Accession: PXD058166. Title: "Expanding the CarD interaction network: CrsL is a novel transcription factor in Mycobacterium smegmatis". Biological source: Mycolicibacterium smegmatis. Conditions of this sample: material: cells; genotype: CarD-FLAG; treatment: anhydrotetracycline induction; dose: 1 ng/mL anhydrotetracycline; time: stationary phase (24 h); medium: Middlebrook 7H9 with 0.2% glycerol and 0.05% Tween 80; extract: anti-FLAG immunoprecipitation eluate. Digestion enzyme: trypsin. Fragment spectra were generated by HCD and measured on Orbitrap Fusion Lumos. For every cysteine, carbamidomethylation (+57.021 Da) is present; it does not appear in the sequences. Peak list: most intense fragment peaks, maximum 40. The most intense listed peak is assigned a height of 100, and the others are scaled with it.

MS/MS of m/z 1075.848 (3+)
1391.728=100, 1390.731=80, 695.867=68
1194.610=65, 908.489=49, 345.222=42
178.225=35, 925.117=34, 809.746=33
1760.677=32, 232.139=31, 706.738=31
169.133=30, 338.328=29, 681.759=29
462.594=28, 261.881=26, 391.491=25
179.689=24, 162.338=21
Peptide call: FTMDNDTMSGPVNVTGPAPVTNAEFTSVLGR [60%]
Neutral mass: 3224.522 Da
Fragment annotation:
m/z 1391.728: y_13 13C
m/z 1390.731: y_13
m/z 695.867: y_13^2
m/z 1194.610: y_11
m/z 908.489: y_8
m/z 345.222: y_3
m/z 232.139: y_2